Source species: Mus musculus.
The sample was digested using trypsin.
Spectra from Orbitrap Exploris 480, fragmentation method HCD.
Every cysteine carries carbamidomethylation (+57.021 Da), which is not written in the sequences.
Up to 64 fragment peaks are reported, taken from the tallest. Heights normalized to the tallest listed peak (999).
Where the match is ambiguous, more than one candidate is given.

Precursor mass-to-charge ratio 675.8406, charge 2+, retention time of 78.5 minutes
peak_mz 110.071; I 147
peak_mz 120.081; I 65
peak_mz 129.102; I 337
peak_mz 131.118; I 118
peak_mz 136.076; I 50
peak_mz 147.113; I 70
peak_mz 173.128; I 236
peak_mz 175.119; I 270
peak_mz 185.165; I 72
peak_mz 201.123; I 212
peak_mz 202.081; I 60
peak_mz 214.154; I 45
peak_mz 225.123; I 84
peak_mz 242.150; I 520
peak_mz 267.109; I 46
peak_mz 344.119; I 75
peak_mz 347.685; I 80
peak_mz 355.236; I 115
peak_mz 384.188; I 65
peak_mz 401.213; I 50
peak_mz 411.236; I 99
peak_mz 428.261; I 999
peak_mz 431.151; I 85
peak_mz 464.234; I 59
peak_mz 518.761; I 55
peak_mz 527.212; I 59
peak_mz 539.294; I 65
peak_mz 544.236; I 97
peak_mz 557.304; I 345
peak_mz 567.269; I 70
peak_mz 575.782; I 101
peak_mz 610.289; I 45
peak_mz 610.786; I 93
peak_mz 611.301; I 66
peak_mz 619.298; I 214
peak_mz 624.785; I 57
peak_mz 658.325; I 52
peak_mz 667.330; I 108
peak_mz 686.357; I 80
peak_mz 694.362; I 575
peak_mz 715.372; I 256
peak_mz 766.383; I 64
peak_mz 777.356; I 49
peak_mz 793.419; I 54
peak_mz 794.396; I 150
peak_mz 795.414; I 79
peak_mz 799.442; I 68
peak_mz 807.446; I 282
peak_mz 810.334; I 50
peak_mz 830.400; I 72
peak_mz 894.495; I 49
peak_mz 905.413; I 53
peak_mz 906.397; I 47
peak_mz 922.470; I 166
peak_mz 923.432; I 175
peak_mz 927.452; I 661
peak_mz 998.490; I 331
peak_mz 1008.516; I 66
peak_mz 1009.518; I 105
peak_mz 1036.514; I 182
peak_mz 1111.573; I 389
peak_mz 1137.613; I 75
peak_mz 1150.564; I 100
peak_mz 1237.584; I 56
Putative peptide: LSNNDLHEPGVR - 99%
Modifications: none
Molecular formula: C56H91N19O20
Theoretical neutral mass: 1349.6688 Da
Mass error: -1.6 ppm
Explained intensity: 53%
Cleavages seen: 9 of 11
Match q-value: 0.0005
Precursor neutral mass: 1349.667 Da
Termini: one end was not made by the enzyme
Order not fixed by the main ion series: P9-V11
Peak labels:
- 175.119: y1
- 428.261: y4
- 557.304: y5
- 694.362: y6
- 347.685: y6++
- 807.446: y7
- 922.470: y8
- 1036.514: y9
- 518.761: y9++
- 1150.564: y10
- 575.782: y10++
- 1237.584: y11
- 619.298: y11++
- 201.123: b2
- 544.236: b5
- 411.236: y4-NH3
- 539.294: y5-H2O
- 567.269: y10-NH3++
- 610.289: y11-H2O++
- 610.786: y11-NH3++
- 527.212: b5-NH3
- 777.356: b7-NH3
- 905.413: b8-H2O
- 906.397: b8-NH3
- 173.128: a2
- 667.330: precursor-NH3++
- 202.081: internal SN
- 267.109: internal HE
- 344.119: internal NND
- 431.151: internal SNND
- 110.071: Imm-H